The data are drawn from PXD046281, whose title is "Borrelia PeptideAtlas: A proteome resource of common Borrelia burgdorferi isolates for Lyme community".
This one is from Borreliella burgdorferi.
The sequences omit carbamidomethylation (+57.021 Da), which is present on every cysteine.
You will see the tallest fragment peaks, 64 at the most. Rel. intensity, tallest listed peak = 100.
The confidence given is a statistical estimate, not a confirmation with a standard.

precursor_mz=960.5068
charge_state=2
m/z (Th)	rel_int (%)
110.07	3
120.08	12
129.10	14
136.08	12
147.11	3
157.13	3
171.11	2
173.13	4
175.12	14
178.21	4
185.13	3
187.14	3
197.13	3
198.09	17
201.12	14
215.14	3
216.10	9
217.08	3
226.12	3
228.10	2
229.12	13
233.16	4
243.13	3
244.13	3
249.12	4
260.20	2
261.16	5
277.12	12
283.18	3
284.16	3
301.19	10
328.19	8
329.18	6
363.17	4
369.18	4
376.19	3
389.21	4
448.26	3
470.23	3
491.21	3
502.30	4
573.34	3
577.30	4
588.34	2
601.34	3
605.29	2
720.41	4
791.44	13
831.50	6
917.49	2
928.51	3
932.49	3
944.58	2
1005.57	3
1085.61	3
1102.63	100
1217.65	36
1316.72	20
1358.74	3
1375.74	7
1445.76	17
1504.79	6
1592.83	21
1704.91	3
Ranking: no reliable match
Observed mass: 1918.999 Da